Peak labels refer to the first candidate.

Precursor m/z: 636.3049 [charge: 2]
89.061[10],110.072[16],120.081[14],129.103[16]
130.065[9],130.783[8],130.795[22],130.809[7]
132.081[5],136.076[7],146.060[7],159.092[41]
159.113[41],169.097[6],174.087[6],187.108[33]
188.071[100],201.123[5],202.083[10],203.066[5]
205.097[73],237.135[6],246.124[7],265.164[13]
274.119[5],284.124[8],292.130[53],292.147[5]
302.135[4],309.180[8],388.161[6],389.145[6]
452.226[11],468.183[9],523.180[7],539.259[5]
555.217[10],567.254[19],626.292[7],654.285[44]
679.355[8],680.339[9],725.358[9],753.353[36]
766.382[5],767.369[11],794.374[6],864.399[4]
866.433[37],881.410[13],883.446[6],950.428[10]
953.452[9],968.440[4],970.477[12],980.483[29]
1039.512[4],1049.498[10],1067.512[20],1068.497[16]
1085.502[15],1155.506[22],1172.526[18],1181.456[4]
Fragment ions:
ion	m/z
imm(H)	110.07
imm(W)	159.09
a2	159.11
b2-18	169.10
internal-NS-28	174.09
b2	187.11
internal-NS	202.08
internal-SD	203.07
y1	205.10
internal-HV	237.14
y2-18	274.12
b3-18	284.12
y2	292.13
b3	302.14
y3-18	388.16
y3-17	389.15
a7	626.29
b7	654.29
a8	725.36
b8	753.35
b9	866.43
y8	883.45
y9-17	953.45
y9	970.48
b10	980.48
a11	1039.51
b11-18	1049.50
b11	1067.51
y10	1085.50
y11-17	1155.51
y11	1172.53
Putative peptide: VSDSGAHVLNSW [0.99]
Modifications: none
Elemental formula: C55H82N16O19
Precursor error: +0.8 ppm
Share of listed intensity explained: 60%
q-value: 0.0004
Protein's organism: Homo sapiens
Neutral mass: 1270.595 Da

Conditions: The origin of the sample is Homo sapiens. Sample details: material: leukemic blasts; clinical group: acute myeloid leukemia; extract: MHC class I peptides. Enzyme: none (no digestion step). The experiment used Q Exactive HF as its mass spectrometer.